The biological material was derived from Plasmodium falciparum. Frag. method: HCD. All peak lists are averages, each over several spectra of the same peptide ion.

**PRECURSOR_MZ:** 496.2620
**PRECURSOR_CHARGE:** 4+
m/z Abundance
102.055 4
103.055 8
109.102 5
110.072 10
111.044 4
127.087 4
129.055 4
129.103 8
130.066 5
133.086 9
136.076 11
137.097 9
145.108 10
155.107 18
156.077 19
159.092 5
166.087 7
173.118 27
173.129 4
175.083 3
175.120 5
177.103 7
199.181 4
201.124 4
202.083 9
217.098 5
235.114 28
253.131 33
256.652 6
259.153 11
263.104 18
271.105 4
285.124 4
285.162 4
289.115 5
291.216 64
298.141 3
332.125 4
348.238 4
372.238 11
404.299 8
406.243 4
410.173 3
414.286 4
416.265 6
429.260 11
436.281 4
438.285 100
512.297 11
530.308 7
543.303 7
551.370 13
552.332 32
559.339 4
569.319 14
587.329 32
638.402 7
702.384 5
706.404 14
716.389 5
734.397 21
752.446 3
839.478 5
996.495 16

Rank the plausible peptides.
[+144.1021]-NLGTGFFDFSNSLFK[+144.1021] (prob. 99%)

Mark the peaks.
145.108 (whole tag) | 173.129 (int SL-CO) | 201.124 (int SL) | 202.083 (int SN) | 259.153 (b(1)) | 263.104 (int FD) | 271.105 (int SNS-H2O) | 289.115 (int SNS) | 291.216 (y(1)) | 372.238 (b(2)) | 410.173 (int FFD) | 429.260 (b(3)) | 438.285 (y(2)) | 512.297 (b(4)-H2O) | 530.308 (b(4)) | 551.370 (y(3)) | 559.339 (a(5)) | 569.319 (b(5)-H2O) | 587.329 (b(5)) | 638.402 (y(4)) | 706.404 (a(6)) | 716.389 (b(6)-H2O) | 734.397 (b(6)) | 752.446 (y(5)) | 839.478 (y(6)) | 996.495 (b(8))

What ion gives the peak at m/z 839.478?
You are looking at y(6) at m/z 839.478, which corresponds to the last 6 residues (SNSLFK), charge 1+.

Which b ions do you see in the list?
b1, b2, b3, b4, b5, b6 and b8.

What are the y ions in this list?
y1, y2, y3, y4, y5 and y6.